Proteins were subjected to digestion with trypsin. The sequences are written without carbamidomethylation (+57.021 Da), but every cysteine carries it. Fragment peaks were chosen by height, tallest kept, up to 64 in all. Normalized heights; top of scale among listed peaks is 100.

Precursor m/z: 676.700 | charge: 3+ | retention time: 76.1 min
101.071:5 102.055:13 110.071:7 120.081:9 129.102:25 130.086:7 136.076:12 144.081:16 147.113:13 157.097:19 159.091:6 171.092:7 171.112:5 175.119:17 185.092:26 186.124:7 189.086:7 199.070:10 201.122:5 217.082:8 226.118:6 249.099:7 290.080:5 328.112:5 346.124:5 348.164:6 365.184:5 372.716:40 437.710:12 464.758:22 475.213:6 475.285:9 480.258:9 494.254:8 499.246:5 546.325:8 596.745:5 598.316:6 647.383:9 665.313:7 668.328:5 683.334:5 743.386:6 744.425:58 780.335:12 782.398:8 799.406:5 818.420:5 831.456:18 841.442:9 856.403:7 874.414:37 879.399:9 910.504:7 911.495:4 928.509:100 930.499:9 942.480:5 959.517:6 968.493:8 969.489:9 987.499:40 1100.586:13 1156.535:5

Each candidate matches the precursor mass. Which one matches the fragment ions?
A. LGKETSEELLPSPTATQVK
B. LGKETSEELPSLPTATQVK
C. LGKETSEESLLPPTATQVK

Answer: A

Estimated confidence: 99%
What each peak is:
101.071 → imm. Q
102.055 → imm. E
129.102 → y1-H2O
130.086 → y1-NH3
147.113 → y1
157.097 → internal-PS-CO
171.112 → b2
185.092 → internal-PS
186.124 → internal-GK
189.086 → internal-TS
199.070 → internal-SE-H2O
217.082 → internal-SE
328.112 → internal-SEE-H2O
346.124 → internal-SEE
372.716 → y7²⁺
437.710 → b8²⁺
464.758 → y9²⁺
475.285 → y4
494.254 → b9²⁺
546.325 → y5
598.316 → b6-H2O
744.425 → y7
831.456 → y8
856.403 → b8-H2O
874.414 → b8
910.504 → y9-H2O
928.509 → y9
969.489 → b9-H2O
987.499 → b9
1100.586 → b10